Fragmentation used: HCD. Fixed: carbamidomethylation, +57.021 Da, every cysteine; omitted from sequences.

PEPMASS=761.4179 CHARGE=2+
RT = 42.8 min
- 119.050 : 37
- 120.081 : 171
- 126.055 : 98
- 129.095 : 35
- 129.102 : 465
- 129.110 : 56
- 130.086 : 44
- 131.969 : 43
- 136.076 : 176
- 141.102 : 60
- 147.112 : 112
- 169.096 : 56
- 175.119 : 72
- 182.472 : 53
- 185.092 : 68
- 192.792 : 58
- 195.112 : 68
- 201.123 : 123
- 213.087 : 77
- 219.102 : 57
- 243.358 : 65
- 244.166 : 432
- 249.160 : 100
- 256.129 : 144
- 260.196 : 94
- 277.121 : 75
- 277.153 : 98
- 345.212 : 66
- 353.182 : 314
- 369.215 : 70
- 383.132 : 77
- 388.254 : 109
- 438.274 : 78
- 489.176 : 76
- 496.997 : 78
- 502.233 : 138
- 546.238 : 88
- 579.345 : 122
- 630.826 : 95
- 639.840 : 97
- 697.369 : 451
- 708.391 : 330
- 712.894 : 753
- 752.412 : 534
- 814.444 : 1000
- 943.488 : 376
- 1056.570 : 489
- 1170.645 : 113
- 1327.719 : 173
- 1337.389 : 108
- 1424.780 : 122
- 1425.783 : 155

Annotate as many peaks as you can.
y1-H2O 129.102, y1-NH3 130.086, PA-CO internal 141.102, y1 147.112, PA internal 169.096, PS internal 185.092, b2 195.112, SL internal 201.123, y2 244.166, PAS internal 256.129, y3 345.212, b4 353.182, PASL internal 369.215, b6 579.345, b12-H2O++ 630.826, b12++ 639.840, b7 708.391, y13++ 712.894, p-H2O++ 752.412, y7 814.444, y8 943.488, y9 1056.570, y12 1327.719, y13 1424.780, y13 isotope 1425.783

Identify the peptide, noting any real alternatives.
PPASLLEPSRETPK
Assignment confidence: near certain

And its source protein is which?
Protein phosphatase Slingshot homolog 1 (SSH1, Q8WYL5), residues 736 to 749.